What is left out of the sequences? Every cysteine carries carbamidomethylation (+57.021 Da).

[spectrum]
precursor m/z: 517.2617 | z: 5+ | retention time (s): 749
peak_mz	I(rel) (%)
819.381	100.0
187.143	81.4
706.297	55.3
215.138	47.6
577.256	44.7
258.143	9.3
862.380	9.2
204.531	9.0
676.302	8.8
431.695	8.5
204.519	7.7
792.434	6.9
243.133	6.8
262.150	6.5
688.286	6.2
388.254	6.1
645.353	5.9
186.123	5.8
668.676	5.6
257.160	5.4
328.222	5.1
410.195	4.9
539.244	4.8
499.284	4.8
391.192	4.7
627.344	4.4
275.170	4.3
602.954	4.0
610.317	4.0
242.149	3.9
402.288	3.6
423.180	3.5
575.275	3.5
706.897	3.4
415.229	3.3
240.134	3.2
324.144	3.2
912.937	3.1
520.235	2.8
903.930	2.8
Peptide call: GKQTM[+15.9949]QVDEHARPQTTLEQLQK
Probability correct: 90%
Mods: oxidation on M5; Calculated mass: 2581.2918 Da; Mass error: -7.6 ppm; Cleavages seen: 8 of 21; From protein: 3-ketoacyl-CoA thiolase, mitochondrial (Acaa2, Q8BWT1); Protein positions: 213-234; Species: Mus musculus; Neutral mass: 2581.272 Da
Peaks accounted for: 258.14 y2-NH3; 388.25 y3; 645.35 y5; 186.12 b2; 257.16 y2-H2O; 499.28 y4-NH3; 627.34 y5-H2O; 275.17 y2; 575.28 b15(3+); 706.90 y12(2+); 415.23 b4; 912.94 b16(2+); 903.93 b16-H2O(2+)
Further peaks fit a co-eluting peptide: TLLEGEESR, 2+, precursor 517.26. Ions: 215.14 b2; 262.15 y2; 328.22 b3; 391.19 y3; 520.24 y4; 577.26 y5; 706.30 y6; 819.38 y7

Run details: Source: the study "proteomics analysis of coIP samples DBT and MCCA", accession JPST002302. Species: Mus musculus. For digestion, trypsin was used. Acquisition details: instrument Q Exactive, fragmentation HCD.